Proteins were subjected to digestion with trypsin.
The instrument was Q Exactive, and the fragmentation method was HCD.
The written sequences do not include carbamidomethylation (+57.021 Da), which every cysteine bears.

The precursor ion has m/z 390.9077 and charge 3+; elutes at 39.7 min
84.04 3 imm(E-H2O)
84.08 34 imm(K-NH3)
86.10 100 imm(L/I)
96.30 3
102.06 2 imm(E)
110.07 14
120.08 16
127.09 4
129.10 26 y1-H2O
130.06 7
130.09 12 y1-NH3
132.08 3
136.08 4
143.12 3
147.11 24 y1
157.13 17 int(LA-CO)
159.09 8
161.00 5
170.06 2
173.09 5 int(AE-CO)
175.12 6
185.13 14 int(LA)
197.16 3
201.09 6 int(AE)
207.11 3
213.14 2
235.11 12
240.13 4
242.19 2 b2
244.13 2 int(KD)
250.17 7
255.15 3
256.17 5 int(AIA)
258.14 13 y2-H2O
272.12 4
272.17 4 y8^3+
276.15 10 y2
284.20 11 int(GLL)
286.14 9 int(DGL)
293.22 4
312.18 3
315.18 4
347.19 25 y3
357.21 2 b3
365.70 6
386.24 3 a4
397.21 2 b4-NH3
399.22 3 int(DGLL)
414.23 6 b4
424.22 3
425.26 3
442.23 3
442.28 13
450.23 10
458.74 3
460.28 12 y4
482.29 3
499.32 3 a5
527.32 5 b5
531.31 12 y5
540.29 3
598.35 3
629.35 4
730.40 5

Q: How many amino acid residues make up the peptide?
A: 11 amino acid residues.

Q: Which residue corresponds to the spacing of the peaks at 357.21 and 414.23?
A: The gap is 57.02, which matches glycine (G), residue mass 57.02.

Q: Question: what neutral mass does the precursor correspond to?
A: 1169.701 Da, i.e. (m/z − 1.00728) × 3.

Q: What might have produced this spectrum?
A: LKDGLLAIAEK (prob. 0.99)